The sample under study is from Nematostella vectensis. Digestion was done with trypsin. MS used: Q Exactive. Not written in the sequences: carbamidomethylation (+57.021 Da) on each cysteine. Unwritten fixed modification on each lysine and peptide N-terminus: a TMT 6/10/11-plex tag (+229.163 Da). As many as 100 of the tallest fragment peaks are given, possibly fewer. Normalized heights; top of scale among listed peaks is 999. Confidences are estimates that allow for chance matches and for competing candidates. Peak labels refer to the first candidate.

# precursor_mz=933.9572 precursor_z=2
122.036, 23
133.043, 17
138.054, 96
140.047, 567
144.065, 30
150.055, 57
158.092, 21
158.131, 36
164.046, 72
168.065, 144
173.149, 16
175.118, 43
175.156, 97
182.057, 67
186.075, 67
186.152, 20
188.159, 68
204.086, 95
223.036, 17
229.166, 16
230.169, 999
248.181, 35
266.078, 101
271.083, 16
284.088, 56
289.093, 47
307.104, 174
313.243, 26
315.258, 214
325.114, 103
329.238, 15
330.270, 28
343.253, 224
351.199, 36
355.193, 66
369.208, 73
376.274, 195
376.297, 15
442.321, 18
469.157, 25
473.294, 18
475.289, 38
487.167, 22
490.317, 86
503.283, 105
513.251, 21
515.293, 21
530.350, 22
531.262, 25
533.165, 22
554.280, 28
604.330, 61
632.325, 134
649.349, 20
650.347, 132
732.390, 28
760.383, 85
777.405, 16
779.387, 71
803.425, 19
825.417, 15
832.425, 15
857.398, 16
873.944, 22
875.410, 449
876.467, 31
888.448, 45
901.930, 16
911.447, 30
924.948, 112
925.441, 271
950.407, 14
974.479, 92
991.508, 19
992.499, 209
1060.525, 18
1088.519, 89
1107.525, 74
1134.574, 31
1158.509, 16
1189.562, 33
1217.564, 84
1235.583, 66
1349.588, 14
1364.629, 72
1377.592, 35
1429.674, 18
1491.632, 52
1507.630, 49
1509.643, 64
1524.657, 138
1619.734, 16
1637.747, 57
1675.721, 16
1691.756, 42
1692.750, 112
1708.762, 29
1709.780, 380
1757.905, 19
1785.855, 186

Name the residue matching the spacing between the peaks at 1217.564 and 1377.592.
They sit 160.028 apart, and that matches cysteine (C) with carbamidomethylation (residue mass 160.031).

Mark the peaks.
[(376.274, "y1"), (490.317, "y2"), (650.347, "y3"), (779.387, "y4"), (992.499, "y6"), (1107.525, "y7"), (1235.583, "y8"), (1364.629, "y9"), (1524.657, "y10"), (343.253, "b1"), (503.283, "b2"), (632.325, "b3"), (760.383, "b4"), (875.410, "b5"), (974.479, "b6"), (1088.519, "b7"), (1217.564, "b8"), (1377.592, "b9"), (1491.632, "b10"), (473.294, "y2-NH3"), (1507.630, "y10-NH3"), (857.398, "b5-H2O"), (315.258, "a1"), (475.289, "a2"), (604.330, "a3"), (732.390, "a4"), (1060.525, "a7"), (1189.562, "a8"), (1349.588, "a9"), (924.948, "p-H2O^2"), (925.441, "p-NH3^2"), (533.165, "internal CEQD"), (133.043, "Imm-C(cam)"), (230.169, "tag ion")]

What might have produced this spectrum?
1) ICEQDVNECNK, probability 99%

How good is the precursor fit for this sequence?
The error is -1.0 ppm, given a calculated m/z of 933.9581.

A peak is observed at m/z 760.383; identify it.
The identity of the m/z 760.383 peak is b4: the first 4 residues (ICEQ), charge 1+.

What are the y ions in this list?
y1, y2, y3, y4, y6, y7, y8, y9 and y10.

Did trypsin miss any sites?
No missed cleavages.